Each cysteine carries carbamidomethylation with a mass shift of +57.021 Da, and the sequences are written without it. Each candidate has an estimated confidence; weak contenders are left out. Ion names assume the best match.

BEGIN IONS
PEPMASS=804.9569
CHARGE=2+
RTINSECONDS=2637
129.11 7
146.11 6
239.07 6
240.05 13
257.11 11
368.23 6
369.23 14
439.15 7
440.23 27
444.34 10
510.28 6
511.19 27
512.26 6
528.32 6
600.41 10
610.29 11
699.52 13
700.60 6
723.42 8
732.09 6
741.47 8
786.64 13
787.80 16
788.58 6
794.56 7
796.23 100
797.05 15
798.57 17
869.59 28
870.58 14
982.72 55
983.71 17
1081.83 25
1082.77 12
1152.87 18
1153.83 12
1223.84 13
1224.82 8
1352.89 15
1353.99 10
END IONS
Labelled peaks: 796.23: p-18(2+), 982.72: y(9), 869.59: y(8), 511.19: b(5)-17, 440.23: b(4)-17, 1081.83: y(10), 1152.87: y(11), 983.71: y(9)+i, 798.57: y(7), 1352.89: y(13), 369.23: b(3)-17, 870.58: y(8)+i, 240.05: b(2)-17, 699.52: y(6), 1223.84: y(12), 1082.77: y(10)+i, 1153.83: y(11)+i, 610.29: b(6)-17, 257.11: b(2), 600.41: y(5), 444.34: y(4), 1353.99: y(13)+i, 1224.82: y(12)+i, 723.42: b(7)-17, 439.15: b(4)-18, 794.56: b(8)-17, 129.11: y(1)-18, 512.26: b(5)-17+i, 239.07: b(2)-18, 510.28: b(5)-18, 528.32: b(5), 700.60: y(6)+i, 368.23: b(3)-18
Top candidate: QQEAAVLAVVRPEAK
Assignment confidence: 99%
Calculated mass: 1607.8995 Da
Precursor mass error: -0.2 ppm
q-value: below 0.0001

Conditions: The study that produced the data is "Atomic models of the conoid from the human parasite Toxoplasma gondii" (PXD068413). Sample source (organism): Toxoplasma gondii. Digest: trypsin. MS used: Orbitrap Eclipse. Fragments were measured at unit resolution, so match them within 0.5 m/z.